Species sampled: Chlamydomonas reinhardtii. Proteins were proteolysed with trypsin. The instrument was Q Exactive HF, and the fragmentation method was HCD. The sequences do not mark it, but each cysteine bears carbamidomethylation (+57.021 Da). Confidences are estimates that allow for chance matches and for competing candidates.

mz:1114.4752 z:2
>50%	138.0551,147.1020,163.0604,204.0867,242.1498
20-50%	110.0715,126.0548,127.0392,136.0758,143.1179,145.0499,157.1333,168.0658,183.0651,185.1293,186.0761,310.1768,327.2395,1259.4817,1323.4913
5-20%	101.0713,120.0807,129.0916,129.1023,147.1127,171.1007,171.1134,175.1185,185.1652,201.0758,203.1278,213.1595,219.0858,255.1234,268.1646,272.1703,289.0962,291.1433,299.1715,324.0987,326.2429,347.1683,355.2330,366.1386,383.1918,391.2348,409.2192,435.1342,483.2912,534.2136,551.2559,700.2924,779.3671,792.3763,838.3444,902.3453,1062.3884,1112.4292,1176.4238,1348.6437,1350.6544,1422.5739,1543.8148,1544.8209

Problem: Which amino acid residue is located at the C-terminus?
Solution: That is lysine (K).

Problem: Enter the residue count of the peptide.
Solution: Its length is 18 residues.

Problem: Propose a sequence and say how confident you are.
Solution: ALGIQCYVFNCSDQM[Oxidation]DYK
Posterior probability: 99%

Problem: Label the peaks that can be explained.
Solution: 101.0713 immonium Q, 120.0807 immonium F, 129.1023 y1-H2O, 136.0758 immonium Y, 147.1127 y1, 157.1333 a2, 185.1293 b2, 242.1498 b3, 299.1715 int. GIQ, 310.1768 y2, 327.2395 a4, 355.2330 b4, 483.2912 b5, 700.2924 y5, 902.3453 y7, 1062.3884 y8, 1112.4292 y9-CH4SO, 1176.4238 y9, 1323.4913 y10, 1422.5739 y11

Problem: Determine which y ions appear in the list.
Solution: y1, y2, y5, y7, y8, y9, y10 and y11.

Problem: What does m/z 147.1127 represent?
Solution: That's y1 at m/z 147.1127, in other words the last residue (K), charge 1+.